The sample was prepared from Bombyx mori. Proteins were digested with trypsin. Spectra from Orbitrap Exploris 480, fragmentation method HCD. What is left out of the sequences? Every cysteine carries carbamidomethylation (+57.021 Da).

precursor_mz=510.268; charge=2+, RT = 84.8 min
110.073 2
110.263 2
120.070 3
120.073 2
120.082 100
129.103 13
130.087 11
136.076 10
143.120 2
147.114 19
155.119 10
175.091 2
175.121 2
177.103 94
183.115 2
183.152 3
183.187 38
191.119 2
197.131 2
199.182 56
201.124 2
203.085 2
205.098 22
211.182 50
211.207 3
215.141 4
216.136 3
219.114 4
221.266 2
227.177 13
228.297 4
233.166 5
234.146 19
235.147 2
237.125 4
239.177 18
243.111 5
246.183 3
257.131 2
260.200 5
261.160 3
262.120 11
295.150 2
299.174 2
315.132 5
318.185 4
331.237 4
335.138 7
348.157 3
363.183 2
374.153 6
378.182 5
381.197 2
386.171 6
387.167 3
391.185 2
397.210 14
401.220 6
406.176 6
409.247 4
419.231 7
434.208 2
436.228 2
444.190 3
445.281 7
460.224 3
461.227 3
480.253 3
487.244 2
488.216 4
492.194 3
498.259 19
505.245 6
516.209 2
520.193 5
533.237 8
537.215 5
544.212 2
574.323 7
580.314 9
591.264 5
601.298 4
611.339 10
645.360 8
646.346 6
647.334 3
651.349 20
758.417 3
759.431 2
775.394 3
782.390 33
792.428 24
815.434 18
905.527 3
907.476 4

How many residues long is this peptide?
Peptide length = 9 residues.

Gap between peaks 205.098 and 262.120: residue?
Peak-to-peak difference 57.022; matches glycine (G), residue mass 57.021.

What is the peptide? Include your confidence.
GFGFITYSK
Conf.: very high

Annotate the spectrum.
120.082 = F immonium, 129.103 = y1-H2O+, 130.087 = y1-NH3+, 136.076 = Y immonium, 147.114 = y1+, 177.103 = a2+, 197.131 = IT-H2O internal, 205.098 = b2+, 215.141 = IT internal, 216.136 = y2-H2O+, 233.166 = FI-CO internal, 234.146 = y2+, 261.160 = FI internal, 262.120 = b3+, 318.185 = GFI internal, 397.210 = y3+, 419.231 = GFIT internal, 480.253 = y4-H2O+, 498.259 = y4+, 611.339 = y5+, 758.417 = y6+, 815.434 = y7+
Looks chimeric with: LIFAENAIK, charge 2, m/z 509.80; its peaks: 227.177 = b2+, 260.200 = y2+, 331.237 = y3+, 445.281 = b4+, 574.323 = b5+, 645.360 = y6+, 792.428 = y7+